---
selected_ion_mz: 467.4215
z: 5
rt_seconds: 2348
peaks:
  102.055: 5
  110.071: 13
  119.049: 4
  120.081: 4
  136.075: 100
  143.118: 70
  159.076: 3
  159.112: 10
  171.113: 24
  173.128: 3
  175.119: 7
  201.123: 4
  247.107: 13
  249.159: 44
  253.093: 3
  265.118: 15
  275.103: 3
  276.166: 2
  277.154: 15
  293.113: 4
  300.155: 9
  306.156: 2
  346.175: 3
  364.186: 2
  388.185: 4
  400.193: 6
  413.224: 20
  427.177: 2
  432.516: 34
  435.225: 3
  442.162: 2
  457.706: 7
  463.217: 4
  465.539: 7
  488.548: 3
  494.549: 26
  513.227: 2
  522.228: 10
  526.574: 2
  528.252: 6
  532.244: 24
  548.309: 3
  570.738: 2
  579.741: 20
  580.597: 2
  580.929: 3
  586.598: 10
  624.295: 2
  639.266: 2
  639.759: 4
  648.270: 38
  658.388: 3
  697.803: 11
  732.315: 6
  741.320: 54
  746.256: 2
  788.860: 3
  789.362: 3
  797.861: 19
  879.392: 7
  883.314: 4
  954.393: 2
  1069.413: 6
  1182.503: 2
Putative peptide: GLEYLYLSVHDEDRDDHTR
Reliability: 99%
PTMs: none | Precursor error: -0.4 ppm | Matched intensity: 89% | Bonds covered: 16 of 18 | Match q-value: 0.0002 | Source protein: Cytoplasmic dynein 1 light intermediate chain 2 (DYNC1LI2, O43237) | Residues: 85-103 | Organism: Homo sapiens | Precursor neutral mass: 2332.071 Da | Stretches of unproven order: G1-L2, R14-D15
Annotation: y1 at 175.12, y2 at 276.17, y3 at 413.22, y4 at 528.25, y6²⁺ at 400.19, y7²⁺ at 457.71, y8²⁺ at 522.23, y9²⁺ at 579.74, y10²⁺ at 648.27, y10³⁺ at 432.52, y11²⁺ at 697.80, y11³⁺ at 465.54, y12²⁺ at 741.32, y12³⁺ at 494.55, y13²⁺ at 797.86, y13³⁺ at 532.24, y14²⁺ at 879.39, y14³⁺ at 586.60, y15³⁺ at 624.30, b2 at 171.11, b3 at 300.16, b4 at 463.22, y8-H2O²⁺ at 513.23, y9-H2O²⁺ at 570.74, y10-H2O²⁺ at 639.27, y10-NH3²⁺ at 639.76, y12-H2O²⁺ at 732.32, y13-H2O²⁺ at 788.86, a2 at 143.12, a4 at 435.23, internal-LS-CO at 173.13, internal-LS at 201.12, internal-YL-CO at 249.16, internal-HD at 253.09, internal-EY-CO at 265.12, internal-EY-H2O at 275.10, internal-YL at 277.15, internal-EY at 293.11, internal-YLS-H2O at 346.18, internal-YLS at 364.19, Imm-E at 102.06, Imm-H at 110.07, Imm-Y at 136.08, y13-H2O²⁺ M+1 at 789.36

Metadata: This sample is of Homo sapiens origin. Sample conditions: material: right atrium biopsy; clinical group: mitral valve regurgitation; fraction: 11. Digest: trypsin. Run on Q Exactive, fragmented with HCD.